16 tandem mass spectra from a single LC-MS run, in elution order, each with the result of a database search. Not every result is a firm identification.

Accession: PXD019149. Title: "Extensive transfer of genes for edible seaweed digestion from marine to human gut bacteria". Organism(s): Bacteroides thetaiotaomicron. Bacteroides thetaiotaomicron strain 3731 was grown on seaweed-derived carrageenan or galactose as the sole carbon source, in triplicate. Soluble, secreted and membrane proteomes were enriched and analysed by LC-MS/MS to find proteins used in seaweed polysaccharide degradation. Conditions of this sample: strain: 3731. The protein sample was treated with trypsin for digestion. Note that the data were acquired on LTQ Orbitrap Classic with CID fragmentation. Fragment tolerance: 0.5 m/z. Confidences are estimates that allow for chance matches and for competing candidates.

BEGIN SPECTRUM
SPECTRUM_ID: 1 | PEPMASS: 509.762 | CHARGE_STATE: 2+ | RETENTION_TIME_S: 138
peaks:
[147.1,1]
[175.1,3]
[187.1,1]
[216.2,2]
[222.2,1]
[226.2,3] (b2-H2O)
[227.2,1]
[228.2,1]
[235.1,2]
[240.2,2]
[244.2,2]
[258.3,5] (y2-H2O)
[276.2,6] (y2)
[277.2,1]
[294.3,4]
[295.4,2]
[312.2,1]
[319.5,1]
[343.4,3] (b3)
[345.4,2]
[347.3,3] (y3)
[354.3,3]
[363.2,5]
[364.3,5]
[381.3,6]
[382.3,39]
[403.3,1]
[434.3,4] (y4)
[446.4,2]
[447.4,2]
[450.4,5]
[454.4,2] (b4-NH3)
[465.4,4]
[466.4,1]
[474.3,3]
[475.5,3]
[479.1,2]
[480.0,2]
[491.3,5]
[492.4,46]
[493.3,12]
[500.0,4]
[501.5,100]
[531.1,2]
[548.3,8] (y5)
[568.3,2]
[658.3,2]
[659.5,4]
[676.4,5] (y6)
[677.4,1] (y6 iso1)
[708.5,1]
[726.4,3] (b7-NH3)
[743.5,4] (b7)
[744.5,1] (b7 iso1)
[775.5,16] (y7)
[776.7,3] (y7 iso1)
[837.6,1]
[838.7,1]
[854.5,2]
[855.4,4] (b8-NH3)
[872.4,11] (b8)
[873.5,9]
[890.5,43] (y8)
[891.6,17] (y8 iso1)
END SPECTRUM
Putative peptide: KDVQNSAEK
Confidence: 0.99

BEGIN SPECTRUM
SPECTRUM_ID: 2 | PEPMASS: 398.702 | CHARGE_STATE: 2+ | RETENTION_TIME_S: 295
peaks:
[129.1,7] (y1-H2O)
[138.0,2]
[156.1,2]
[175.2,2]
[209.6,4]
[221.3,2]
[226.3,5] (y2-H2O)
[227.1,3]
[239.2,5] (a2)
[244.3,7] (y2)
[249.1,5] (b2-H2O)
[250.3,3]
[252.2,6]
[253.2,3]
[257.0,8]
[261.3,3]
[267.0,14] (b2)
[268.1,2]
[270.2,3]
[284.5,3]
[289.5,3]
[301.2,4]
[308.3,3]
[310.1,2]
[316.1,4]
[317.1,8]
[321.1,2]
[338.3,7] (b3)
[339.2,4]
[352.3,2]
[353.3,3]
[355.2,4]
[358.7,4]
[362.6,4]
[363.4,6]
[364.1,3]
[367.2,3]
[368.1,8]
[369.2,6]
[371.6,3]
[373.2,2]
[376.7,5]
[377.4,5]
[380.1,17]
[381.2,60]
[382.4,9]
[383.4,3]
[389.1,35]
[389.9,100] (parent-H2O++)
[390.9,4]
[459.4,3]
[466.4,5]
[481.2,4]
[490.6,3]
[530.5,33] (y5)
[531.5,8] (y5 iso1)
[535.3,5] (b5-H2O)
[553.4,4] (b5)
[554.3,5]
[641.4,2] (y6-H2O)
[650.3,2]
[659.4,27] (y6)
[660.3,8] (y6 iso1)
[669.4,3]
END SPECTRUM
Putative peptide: HEAQSPK
Confidence: 0.99

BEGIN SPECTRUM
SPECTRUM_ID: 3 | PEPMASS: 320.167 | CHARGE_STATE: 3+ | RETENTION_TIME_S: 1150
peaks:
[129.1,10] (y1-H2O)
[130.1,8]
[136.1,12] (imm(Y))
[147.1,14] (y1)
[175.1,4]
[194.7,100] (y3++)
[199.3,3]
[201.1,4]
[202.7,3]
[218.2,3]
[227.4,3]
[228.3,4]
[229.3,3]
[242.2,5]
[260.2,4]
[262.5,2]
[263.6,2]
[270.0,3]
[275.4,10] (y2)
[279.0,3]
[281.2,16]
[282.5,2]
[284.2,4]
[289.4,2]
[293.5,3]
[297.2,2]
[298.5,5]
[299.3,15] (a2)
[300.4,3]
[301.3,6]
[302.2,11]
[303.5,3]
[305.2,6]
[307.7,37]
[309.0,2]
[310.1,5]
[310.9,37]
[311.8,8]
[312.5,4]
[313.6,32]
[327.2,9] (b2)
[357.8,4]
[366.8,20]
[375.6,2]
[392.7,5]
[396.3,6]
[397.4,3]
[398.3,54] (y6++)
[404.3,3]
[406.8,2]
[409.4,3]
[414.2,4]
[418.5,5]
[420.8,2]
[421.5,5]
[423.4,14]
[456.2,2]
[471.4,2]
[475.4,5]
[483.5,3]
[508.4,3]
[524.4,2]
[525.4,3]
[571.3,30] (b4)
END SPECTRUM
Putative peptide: YYEDIKK
Confidence: 0.98

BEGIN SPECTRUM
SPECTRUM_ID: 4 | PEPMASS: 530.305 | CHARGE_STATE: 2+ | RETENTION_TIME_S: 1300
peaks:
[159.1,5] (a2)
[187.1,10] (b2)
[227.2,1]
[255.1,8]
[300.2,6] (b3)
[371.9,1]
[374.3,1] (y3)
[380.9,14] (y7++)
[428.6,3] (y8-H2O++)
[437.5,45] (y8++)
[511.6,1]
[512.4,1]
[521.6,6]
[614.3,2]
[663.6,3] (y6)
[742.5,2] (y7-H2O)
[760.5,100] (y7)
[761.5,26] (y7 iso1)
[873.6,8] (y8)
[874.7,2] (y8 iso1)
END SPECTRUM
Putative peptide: SVIPSSDVKK
Confidence: 0.90

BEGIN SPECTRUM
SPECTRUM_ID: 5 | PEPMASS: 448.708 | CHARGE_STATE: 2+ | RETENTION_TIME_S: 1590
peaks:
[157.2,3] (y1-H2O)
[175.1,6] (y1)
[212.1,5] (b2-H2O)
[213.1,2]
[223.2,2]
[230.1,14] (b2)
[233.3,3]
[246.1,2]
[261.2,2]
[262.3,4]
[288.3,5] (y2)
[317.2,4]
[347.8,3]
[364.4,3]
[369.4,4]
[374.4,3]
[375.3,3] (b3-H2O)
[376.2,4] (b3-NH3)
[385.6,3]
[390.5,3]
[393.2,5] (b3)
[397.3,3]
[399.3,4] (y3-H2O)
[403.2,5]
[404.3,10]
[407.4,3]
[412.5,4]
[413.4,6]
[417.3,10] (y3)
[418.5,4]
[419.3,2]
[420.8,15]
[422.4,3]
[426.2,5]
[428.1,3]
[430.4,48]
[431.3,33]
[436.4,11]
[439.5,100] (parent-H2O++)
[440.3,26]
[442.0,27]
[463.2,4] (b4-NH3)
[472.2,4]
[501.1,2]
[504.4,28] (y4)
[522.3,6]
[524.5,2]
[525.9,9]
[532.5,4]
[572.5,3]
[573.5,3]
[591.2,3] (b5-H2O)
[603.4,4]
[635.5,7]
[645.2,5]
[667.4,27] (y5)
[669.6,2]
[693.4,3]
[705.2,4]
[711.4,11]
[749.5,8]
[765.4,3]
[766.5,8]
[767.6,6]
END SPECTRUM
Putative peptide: DNYSELR
Confidence: 0.95

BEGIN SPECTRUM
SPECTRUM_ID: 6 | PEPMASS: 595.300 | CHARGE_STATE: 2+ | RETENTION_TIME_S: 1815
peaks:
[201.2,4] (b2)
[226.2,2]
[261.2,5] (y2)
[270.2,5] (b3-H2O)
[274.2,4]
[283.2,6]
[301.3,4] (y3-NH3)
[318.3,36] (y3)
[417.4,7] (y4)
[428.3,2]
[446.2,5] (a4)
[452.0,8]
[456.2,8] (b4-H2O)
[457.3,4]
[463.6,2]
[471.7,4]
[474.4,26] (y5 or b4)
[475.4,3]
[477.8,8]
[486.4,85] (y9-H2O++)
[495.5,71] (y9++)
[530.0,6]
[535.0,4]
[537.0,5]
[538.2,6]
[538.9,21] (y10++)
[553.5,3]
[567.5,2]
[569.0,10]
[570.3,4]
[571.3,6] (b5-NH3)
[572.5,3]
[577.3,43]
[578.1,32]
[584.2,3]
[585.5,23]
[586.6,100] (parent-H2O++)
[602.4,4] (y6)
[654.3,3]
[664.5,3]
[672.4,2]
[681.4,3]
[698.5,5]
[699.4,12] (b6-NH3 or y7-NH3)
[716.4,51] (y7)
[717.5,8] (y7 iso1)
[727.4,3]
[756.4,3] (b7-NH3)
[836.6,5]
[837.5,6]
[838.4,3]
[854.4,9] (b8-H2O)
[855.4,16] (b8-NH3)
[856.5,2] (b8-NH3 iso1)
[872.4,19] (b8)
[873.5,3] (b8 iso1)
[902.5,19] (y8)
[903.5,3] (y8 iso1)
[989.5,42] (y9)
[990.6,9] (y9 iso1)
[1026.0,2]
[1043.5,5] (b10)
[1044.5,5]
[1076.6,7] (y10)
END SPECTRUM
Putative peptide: LSSWNQGVGNK
Confidence: 0.99

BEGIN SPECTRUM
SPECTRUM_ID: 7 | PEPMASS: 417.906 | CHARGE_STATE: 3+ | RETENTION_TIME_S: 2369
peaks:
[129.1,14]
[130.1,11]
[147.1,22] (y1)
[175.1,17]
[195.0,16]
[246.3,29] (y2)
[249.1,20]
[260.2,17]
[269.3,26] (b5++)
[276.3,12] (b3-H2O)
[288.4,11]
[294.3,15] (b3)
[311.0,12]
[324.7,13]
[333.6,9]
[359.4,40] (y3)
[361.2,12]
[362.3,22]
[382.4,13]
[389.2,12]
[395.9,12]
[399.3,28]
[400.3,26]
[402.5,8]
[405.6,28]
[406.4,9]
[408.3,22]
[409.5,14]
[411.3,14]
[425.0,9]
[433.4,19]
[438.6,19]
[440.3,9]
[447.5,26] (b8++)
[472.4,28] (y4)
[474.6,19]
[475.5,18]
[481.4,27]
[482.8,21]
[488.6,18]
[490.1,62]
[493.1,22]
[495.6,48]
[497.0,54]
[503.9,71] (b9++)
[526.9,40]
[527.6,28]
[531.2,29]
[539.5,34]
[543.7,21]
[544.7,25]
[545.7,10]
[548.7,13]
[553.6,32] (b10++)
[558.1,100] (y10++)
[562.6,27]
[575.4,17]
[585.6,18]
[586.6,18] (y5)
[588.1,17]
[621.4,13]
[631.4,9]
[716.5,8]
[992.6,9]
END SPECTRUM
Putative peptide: HGVKDENILVK
Confidence: 0.99

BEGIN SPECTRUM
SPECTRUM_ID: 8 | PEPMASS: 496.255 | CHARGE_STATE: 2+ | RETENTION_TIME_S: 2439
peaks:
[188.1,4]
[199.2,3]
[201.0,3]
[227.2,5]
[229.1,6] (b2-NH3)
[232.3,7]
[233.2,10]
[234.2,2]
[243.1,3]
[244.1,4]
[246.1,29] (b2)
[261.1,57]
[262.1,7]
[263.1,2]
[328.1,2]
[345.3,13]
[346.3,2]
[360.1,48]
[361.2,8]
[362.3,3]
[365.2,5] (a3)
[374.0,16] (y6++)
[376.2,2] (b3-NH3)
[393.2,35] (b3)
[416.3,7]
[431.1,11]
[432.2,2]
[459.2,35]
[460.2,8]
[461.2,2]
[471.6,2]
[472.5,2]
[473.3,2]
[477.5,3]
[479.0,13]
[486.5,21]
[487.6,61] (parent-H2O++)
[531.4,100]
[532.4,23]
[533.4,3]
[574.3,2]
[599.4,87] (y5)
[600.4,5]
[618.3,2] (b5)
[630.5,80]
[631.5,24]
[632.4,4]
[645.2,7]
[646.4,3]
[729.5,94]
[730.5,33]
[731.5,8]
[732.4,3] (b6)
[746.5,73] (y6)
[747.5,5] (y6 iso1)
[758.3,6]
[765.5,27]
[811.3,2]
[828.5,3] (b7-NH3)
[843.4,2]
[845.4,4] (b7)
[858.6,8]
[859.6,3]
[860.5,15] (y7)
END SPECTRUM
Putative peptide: MNFPQNLK
Confidence: 0.98

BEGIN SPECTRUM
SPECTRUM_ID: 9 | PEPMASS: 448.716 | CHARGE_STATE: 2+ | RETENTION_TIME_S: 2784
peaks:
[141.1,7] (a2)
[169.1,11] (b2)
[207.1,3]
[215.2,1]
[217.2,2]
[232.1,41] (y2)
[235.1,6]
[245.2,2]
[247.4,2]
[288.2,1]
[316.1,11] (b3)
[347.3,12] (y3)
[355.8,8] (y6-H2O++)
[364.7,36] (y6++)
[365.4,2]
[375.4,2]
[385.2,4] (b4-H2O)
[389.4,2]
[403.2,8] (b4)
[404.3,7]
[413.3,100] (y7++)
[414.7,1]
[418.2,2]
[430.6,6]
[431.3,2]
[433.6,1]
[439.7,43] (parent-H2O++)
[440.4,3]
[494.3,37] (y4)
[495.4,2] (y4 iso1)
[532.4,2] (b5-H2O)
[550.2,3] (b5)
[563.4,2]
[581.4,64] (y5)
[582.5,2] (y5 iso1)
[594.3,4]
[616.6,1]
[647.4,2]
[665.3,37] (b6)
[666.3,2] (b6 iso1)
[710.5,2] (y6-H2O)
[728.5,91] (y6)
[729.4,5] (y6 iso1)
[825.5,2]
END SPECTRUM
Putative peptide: APFSFDGR
Confidence: 0.99

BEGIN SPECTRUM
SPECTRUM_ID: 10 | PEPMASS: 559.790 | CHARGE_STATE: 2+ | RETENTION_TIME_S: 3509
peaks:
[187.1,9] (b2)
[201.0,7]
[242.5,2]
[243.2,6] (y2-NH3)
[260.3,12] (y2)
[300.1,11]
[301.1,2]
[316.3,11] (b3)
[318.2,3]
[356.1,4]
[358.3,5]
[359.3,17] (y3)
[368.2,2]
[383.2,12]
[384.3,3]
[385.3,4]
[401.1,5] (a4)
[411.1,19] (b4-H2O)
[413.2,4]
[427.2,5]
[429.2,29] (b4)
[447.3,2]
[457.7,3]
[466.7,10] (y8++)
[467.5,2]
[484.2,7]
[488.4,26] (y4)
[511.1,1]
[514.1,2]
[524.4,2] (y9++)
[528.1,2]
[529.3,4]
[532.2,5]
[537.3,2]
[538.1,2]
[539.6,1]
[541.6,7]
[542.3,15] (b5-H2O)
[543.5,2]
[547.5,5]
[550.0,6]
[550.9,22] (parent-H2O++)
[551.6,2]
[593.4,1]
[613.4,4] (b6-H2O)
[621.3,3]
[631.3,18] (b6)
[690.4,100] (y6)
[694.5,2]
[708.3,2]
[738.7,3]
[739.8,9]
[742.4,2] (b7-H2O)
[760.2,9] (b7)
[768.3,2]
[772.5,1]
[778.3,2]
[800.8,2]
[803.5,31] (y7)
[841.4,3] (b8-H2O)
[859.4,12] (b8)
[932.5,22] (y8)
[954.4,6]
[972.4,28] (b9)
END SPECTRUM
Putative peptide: ADELMAEVLK
Confidence: 0.99

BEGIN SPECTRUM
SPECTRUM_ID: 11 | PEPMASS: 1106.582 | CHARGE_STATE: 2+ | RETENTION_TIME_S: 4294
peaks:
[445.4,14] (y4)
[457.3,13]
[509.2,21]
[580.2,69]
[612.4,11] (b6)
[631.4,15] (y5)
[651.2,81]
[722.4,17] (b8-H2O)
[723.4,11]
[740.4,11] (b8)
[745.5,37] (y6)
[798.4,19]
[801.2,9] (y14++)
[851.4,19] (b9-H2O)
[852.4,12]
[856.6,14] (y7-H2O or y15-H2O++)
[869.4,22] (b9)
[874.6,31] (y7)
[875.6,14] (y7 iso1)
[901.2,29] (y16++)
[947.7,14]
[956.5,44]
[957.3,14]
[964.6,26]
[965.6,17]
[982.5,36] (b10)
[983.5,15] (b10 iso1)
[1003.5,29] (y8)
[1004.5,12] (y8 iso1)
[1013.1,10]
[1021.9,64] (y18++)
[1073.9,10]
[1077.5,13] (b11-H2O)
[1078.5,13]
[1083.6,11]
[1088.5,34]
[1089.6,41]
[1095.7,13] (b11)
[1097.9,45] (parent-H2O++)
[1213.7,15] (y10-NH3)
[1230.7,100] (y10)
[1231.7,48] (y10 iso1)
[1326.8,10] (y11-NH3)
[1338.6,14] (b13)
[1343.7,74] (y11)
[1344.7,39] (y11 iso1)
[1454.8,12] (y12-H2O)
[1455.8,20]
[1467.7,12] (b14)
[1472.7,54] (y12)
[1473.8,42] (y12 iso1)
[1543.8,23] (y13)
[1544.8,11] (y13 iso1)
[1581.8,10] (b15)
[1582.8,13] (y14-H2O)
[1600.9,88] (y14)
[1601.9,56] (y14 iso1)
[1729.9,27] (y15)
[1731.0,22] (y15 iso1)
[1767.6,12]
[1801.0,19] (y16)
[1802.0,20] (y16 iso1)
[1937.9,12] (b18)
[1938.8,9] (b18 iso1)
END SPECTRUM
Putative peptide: GILQAEGAEIINEENWGLKK
Confidence: 0.99

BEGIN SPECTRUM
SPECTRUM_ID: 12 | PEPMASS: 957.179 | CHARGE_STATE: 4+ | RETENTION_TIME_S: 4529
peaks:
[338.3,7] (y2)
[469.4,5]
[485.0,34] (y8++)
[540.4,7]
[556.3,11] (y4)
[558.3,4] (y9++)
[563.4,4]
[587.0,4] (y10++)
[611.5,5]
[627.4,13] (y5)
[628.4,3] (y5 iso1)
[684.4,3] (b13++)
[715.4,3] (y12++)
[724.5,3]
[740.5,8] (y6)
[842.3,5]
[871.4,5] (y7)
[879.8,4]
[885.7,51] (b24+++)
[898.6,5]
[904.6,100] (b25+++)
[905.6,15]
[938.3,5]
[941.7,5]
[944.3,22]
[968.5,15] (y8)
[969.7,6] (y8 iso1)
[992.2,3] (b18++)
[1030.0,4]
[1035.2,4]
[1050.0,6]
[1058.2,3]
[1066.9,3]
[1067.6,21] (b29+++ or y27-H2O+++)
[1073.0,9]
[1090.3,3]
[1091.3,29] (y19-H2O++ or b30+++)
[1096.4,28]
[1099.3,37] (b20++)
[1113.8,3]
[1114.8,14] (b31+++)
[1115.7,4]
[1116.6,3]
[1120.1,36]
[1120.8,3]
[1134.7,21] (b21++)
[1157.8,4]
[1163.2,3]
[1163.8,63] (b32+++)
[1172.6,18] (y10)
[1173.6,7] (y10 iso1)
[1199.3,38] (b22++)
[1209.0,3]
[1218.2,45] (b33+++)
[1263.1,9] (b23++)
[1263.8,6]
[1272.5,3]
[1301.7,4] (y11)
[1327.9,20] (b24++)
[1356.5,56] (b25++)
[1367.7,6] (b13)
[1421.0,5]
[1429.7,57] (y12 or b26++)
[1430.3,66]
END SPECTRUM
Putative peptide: AAAAGEHEEWSLDYPHFADVAEQEGFPMIAAM(+15.99)YR
Confidence: 0.50
Lower-ranked matches: AAAAGEHEEWSLDYPHFADVAEQEGFPM(+15.99)IAAMYR, 0.45
These differ only in where the modification sits.

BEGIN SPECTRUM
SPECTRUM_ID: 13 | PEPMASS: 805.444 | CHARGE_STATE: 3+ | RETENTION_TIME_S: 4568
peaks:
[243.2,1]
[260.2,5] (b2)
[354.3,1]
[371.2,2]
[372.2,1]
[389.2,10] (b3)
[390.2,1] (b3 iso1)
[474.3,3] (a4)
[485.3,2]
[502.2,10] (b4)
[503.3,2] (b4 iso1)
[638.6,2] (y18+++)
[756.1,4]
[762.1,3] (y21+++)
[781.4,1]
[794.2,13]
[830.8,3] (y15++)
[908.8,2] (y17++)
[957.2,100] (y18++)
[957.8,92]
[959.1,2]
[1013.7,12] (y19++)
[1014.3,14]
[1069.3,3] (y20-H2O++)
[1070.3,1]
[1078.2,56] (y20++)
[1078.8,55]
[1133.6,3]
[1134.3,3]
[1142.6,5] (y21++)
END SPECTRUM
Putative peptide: MQEIPGVVATETLISLEQSIKK
Confidence: 0.90

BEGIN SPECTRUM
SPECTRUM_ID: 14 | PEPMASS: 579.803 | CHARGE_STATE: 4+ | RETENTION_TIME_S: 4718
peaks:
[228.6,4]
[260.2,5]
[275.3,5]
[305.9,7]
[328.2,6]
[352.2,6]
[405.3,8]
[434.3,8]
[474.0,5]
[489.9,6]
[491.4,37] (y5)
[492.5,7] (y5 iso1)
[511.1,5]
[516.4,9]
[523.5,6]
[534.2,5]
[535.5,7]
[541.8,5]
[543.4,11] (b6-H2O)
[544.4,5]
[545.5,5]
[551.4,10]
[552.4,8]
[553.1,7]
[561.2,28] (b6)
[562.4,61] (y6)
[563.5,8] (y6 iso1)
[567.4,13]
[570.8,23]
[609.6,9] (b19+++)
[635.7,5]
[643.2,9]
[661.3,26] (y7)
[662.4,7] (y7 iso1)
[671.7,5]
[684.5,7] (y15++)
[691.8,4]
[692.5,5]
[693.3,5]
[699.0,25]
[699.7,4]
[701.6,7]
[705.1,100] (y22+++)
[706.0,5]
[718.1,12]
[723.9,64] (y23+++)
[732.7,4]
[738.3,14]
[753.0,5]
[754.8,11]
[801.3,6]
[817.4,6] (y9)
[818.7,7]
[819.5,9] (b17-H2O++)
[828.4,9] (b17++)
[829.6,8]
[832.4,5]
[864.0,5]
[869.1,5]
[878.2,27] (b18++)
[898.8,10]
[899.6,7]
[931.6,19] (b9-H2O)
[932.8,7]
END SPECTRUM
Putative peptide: FGGAEVFIKPASHGTGVVAGGAMR
Confidence: 0.99

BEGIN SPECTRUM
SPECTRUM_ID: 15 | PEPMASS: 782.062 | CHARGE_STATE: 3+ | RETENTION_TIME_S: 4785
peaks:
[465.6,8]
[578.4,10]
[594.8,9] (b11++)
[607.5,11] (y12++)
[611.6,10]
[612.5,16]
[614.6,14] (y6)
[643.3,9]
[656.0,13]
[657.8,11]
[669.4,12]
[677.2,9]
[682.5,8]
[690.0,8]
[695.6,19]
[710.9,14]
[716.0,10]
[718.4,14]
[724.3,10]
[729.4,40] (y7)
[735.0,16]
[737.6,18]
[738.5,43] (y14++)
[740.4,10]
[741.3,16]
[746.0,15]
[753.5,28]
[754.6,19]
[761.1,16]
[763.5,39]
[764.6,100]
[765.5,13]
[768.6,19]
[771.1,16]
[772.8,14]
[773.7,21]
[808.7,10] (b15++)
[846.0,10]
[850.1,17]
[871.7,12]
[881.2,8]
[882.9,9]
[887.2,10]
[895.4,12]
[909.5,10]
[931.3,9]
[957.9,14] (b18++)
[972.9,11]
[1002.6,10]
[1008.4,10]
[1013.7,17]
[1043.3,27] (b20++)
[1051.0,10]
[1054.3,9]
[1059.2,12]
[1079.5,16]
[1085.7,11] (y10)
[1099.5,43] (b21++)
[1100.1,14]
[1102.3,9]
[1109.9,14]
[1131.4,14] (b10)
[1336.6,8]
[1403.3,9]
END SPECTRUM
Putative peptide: AAYAEESFYVGADQLDALVAIK
Confidence: 0.90

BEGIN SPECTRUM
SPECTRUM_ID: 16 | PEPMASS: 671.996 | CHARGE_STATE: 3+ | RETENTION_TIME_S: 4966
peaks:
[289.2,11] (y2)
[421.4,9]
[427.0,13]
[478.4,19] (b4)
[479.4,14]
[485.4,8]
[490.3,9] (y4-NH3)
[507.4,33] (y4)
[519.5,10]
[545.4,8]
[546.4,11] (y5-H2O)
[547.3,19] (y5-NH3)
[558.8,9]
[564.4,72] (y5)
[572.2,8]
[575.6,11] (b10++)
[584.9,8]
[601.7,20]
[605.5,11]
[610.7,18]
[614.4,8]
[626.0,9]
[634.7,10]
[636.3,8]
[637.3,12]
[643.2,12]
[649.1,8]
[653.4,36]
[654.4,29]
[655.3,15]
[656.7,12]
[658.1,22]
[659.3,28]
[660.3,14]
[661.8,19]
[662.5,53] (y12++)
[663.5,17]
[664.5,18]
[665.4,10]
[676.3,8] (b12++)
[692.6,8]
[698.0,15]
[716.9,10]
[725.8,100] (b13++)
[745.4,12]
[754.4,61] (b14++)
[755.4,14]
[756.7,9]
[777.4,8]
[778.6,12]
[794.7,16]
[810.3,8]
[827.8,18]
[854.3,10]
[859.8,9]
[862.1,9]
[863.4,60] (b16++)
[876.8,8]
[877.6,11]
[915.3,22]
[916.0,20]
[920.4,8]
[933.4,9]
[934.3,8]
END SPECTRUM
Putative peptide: YADKNVEEISAMVGFANR
Confidence: 0.99